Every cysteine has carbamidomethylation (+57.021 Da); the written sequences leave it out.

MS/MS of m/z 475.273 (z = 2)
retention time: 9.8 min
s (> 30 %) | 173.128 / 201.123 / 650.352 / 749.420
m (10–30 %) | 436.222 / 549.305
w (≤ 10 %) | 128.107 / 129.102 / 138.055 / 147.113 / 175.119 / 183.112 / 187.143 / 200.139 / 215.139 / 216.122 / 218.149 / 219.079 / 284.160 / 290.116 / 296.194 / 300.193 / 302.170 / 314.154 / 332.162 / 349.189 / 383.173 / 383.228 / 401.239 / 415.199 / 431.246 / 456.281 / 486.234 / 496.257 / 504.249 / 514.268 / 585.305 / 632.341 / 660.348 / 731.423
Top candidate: SIVTLSMAK
Est. probability: 99%
Modified residues: none
Monoisotopic mass: 948.5314 Da
Bond coverage: 7 of 8
Residues the ladder does not order: S1-I2
Peak assignments: a2 173.128; y7 749.420; y6 650.352; b2 201.123; y4 436.222; y5 549.305; y2 218.149; y3 349.189; b4-H2O 383.228; b4 401.239; y1 147.113; internal TLS 302.170; y1-H2O 129.102; internal SM 219.079; internal TLS-H2O 284.160; y2-H2O 200.139; b3 300.193; internal TL-CO 187.143; internal SMA 290.116; internal TL 215.139; b2-H2O 183.112; y6-H2O 632.341; y3-NH3 332.162

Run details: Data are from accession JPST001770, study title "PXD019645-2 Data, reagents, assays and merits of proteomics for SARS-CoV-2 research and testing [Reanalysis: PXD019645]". Digestion: trypsin. MS/MS acquired on Orbitrap Fusion Lumos.